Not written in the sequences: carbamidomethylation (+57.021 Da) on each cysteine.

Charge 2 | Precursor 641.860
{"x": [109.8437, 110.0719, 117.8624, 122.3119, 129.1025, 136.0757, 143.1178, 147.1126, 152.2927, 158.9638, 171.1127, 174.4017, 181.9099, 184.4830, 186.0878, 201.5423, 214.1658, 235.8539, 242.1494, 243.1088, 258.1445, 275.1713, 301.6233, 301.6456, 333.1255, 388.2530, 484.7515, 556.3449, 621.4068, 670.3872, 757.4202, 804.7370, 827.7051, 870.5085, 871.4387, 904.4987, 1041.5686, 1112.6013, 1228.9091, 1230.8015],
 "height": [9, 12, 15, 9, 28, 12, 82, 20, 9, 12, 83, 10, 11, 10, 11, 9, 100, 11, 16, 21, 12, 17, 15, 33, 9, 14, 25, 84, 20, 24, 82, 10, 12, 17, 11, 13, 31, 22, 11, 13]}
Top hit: AVAGNISNPALQK
Confidence: near certain, 99%
Explained intensity: 57% | Cleavages seen: 9 of 12 | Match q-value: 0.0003 | Protein match: Vinculin (vcl.S, A0A8J0U1K5) | Protein positions: 803-815 | Organism: Xenopus laevis | Observed mass: 1281.705 Da | Stretches of unproven order: A1-V2, G4-N5, P9-A10
Annotated peaks:
  147.1126 y1
  275.1713 y2
  388.2530 y3
  556.3449 y5
  670.3872 y6
  757.4202 y7
  870.5085 y8
  1041.5686 y10
  1112.6013 y11
  171.1127 b2
  242.1494 b3
  129.1025 y1-H2O
  258.1445 y2-NH3
  143.1178 a2
  243.1088 internal-AGN

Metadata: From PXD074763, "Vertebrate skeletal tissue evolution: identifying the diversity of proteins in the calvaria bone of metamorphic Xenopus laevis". Species of origin: Xenopus laevis. Peptides were generated by digestion with trypsin. Measurements were performed with Q Exactive HF-X as the instrument. Fragments with a clear isotope pattern were recalculated as singly charged ions.